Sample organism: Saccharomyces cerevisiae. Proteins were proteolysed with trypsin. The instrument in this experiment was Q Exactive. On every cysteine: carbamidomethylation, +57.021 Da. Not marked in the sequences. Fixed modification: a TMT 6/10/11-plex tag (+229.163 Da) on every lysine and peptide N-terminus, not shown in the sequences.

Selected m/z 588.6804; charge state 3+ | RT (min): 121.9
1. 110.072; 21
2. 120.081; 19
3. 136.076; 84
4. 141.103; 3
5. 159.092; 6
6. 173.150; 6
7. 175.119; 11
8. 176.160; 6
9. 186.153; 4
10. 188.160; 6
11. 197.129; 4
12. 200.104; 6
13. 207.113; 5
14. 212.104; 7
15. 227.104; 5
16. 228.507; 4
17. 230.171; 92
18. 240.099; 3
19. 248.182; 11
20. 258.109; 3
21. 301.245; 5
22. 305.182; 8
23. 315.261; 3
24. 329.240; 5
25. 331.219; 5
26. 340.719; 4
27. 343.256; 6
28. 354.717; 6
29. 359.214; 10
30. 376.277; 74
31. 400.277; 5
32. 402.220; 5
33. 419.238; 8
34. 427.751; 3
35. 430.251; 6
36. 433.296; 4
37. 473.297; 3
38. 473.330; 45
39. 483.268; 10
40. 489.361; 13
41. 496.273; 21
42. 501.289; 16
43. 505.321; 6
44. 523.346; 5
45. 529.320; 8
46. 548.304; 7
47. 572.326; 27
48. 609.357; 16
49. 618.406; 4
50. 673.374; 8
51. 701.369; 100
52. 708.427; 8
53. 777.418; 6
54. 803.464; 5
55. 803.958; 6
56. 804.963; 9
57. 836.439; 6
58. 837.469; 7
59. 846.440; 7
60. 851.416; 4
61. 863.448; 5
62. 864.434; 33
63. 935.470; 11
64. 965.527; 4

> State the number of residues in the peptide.
Its length is 11 residues.

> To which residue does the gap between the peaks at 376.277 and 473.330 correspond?
The two peaks differ by 97.053; this matches proline (P), residue mass 97.053.

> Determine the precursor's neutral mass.
It comes to 1763.019 Da, via (m/z − 1.00728) × 3.

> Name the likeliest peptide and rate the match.
EHLVEQLNVPK
Confidence in the match: very strong

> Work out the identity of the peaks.
230.171,intact tag
376.277,y1
473.330,y2
110.072,imm(H)
496.273,b2
609.357,b3
359.214,b1
483.268,b6²⁺
419.238,b5²⁺
305.182,b3²⁺
708.427,b4
837.469,b5
354.717,b4²⁺
331.219,a1
965.527,b6

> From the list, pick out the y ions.
y1 and y2.

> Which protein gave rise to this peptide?
Histidine biosynthesis trifunctional protein (HIS4, P00815), residues 88 to 98.

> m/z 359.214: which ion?
m/z 359.214 is identified as b1, representing the first residue (E), charge 1+.